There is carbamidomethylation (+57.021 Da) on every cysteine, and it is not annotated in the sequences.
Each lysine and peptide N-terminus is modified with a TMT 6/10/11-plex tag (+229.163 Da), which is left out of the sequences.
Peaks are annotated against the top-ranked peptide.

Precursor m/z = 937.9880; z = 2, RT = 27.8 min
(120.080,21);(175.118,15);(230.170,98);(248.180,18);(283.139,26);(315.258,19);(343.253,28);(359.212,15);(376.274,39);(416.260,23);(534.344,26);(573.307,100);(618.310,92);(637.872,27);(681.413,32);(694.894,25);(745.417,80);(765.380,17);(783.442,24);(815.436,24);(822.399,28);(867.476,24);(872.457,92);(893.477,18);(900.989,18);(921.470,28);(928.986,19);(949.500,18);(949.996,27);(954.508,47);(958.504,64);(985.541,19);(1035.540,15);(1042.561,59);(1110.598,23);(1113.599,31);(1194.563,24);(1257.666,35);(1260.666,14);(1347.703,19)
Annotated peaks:
- 376.27: y1 +K
- 534.34: y3 +GT
- 681.41: y4 +F
- 867.48: y6 +GE
- 954.51: y7 +S
- 1110.60: y9 +GV
- 1257.67: y10 +F
- 343.25: b1 +L
- 618.31: b3 +CD
- 765.38: b4 +F
- 822.40: b5 +G
- 921.47: b6 +V
- 1194.56: b9 +SGE
- 315.26: a1
- 893.48: a6
- 928.99: precursor-H2O²⁺
- 120.08: imm. F
- 230.17: intact tag
Best candidate: LCDFGVSGEFGTK - 0.99
PTMs: only the fixed ones
Chemical formula: C78[13C]8H133N17[15N]2O25S
Precursor error: -1.9 ppm
Bonds covered: 9 of 12

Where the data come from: The sample is from Thermochaetoides thermophila. Recorded for this sample: strain: CGMCC 3.17990; material: mycelium; medium: CCM medium; time: 3 days growth; temperature: 30, 50 and 55 °C mixed in one TMT set; fraction: 6. Enzymatic digestion was performed using trypsin. Data were collected with HCD fragmentation on Q Exactive Plus.